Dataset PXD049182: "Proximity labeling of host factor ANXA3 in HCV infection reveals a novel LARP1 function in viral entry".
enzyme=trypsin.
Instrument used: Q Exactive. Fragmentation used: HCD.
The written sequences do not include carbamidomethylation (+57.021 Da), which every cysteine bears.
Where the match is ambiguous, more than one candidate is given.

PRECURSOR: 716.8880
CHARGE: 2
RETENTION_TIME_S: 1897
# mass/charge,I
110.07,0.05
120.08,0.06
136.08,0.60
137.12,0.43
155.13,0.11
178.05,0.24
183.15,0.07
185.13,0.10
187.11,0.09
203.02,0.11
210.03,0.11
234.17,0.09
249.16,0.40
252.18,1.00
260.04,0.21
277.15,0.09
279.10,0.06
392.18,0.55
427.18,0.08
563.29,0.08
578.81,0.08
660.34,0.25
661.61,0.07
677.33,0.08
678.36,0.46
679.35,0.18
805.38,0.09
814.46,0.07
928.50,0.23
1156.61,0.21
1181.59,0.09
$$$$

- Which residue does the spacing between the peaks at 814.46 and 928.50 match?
  Delta = 114.04; match: asparagine (N) (residue mass 114.04).

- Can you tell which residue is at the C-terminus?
  Lysine, i.e. K.

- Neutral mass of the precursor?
  With 1.00728 as the proton mass, (m/z − 1.00728) × 2 = 1431.761 Da.

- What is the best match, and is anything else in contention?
  IYDLNK[Label:13C(6)15N(2)]PEAEPK[Label:13C(6)15N(2)] [0.99]

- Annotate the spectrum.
  y2 = 252.18, imm. Y = 136.08, b3 = 392.18, y6 = 678.36, y1-H2O = 137.12, a2 = 249.16, y11^2 = 660.34, y8 = 928.50, y10 = 1156.61, y1 = 155.13, b2 = 277.15, y2-H2O = 234.17, b10 = 1181.59, y5-H2O = 563.29, PEAE internal = 427.18, y10^2 = 578.81, y7 = 814.46, YD internal = 279.10

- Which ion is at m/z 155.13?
  You are looking at y1 at m/z 155.13, which corresponds to the last residue (K), charge 1+.

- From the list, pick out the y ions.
  y1, y2, y6, y7, y8, y10 and y11.